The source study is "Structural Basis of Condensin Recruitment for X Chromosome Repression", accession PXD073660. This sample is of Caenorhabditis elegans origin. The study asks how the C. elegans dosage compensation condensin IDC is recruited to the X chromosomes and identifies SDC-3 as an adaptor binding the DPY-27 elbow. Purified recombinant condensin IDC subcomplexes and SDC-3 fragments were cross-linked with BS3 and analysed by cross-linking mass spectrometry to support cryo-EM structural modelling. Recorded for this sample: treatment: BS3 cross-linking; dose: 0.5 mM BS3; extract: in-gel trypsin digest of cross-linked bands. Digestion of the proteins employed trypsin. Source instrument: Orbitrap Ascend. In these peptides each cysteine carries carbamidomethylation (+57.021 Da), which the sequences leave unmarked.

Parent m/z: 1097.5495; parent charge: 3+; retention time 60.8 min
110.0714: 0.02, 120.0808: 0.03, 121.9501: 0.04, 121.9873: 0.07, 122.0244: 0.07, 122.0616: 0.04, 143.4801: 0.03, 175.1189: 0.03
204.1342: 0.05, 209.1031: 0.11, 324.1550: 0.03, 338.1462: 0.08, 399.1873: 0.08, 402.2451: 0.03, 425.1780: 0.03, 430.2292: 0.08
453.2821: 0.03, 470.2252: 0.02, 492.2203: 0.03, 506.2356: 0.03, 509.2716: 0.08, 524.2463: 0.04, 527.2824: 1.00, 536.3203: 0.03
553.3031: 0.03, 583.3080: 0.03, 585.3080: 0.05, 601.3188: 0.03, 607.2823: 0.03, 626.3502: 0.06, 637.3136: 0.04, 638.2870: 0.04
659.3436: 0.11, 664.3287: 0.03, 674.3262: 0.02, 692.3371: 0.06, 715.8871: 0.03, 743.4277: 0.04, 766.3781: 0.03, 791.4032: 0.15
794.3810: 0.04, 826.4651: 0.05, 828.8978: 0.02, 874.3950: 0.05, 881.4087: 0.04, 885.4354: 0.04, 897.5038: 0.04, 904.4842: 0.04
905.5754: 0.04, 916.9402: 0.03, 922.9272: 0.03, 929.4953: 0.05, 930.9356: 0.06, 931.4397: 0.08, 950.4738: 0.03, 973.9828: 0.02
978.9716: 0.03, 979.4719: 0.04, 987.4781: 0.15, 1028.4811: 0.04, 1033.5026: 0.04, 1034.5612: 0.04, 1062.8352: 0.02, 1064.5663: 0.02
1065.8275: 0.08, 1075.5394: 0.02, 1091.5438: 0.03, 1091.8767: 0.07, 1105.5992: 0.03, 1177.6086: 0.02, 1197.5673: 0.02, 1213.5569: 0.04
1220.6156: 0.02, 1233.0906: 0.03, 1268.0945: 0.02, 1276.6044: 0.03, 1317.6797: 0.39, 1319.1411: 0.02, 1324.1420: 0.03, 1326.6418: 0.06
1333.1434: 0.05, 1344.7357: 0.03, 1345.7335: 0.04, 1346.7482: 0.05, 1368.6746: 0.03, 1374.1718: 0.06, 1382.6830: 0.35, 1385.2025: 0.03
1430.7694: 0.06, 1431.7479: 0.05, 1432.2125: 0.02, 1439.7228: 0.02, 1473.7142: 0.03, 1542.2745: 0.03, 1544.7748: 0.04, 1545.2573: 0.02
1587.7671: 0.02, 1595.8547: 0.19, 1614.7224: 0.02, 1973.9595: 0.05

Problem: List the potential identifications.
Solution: AHESVNKDFGQIFNCLLPDAHASLVPPEGK, almost certain

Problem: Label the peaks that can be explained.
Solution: 110.0714: immonium H; 120.0808: immonium F; 204.1342: y2; 209.1031: b2; 324.1550: int. PPE; 338.1462: b3; 425.1780: b4; 430.2292: y4; 492.2203: int. PDAHA; 506.2356: b5-H2O; 509.2716: y5-H2O; 524.2463: b5; 527.2824: y5; 553.3031: y11++; 607.2823: b11++; 626.3502: y6; 638.2870: b6; 659.3436: y13++; 715.8871: y14++; 766.3781: b7; 794.3810: b14++; 826.4651: y8; 874.3950: b15++; 881.4087: b8; 897.5038: y9; 930.9356: b16++; 931.4397: b16++ iso1; 978.9716: b17-NH3++; 979.4719: b17-NH3++ iso1; 987.4781: b17++; 1028.4811: b9; 1034.5612: y10; 1091.5438: precursor-H2O+++; 1091.8767: precursor-NH3+++; 1105.5992: y11; 1197.5673: b21++; 1213.5569: b11; 1220.6156: y12; 1233.0906: b22++; 1268.0945: b23-NH3++; 1276.6044: b23++; 1317.6797: y13; 1324.1420: b24-H2O++; 1326.6418: b12; 1333.1434: b24++; 1374.1718: b25-NH3++; 1382.6830: b25++; 1430.7694: y14; 1473.7142: b13; 1587.7671: b14; 1973.9595: b17

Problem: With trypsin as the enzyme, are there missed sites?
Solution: The peptide has 1, after K7.

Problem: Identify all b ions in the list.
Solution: b2, b3, b4, b5, b6, b7, b8, b9, b11, b12, b13, b14, b15, b16, b17, b21, b22, b23, b24 and b25.

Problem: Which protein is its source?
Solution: Mitotic chromosome and X-chromosome-associated protein mix-1 (mix-1, Q09591), residues 1048 to 1077.